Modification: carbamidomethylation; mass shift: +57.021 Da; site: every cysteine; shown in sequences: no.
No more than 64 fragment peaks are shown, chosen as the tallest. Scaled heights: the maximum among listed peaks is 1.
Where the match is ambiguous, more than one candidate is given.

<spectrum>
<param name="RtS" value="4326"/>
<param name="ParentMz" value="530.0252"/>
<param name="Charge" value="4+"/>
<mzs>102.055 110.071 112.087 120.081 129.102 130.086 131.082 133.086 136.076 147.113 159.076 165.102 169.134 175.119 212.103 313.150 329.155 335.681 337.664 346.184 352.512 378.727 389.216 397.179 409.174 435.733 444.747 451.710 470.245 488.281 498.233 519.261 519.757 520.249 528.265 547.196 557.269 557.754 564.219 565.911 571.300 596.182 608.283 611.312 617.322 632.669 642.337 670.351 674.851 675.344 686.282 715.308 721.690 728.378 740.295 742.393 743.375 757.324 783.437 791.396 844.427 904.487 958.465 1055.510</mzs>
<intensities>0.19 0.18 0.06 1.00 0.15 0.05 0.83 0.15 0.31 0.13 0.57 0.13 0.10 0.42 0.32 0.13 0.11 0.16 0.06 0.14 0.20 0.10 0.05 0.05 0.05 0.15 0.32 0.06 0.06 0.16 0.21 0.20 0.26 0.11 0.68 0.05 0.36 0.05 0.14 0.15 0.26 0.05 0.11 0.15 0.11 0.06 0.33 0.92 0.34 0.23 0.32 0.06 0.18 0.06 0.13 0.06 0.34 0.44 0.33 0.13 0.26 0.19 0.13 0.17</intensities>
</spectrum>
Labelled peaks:
imm(H)	110.071
imm(R-NH3)	112.087
a2	131.082
b2	159.076
y1	175.119
y6-NH3^2+	313.150
y10^3+	352.512
y4	470.245
y10-H2O^2+	519.261
y10-NH3^2+	519.757
y10^2+	528.265
y5	571.300
y12-H2O^2+	617.322
y6	642.337
y13^2+	674.851
y7	743.375
y8	844.427
y9	958.465
y10	1055.510
Possible sequences:
1. SALGTTHTPPVPNTTATTHGR | 99%
Modified residues: none | Monoisotopic mass: 2116.0661 Da | Error: +2.6 ppm | Explained intensity: 40% | Bond coverage: 10 of 20 | Protein match: Mucin-5B (MUC5B, Q9HC84) | Observed mass: 2116.072 Da

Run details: The specimen is from Homo sapiens. Experimental condition: material: colorectal tissue, microdissected cells (FFPE); clinical group: cancer. The experiment used HCD for fragmentation.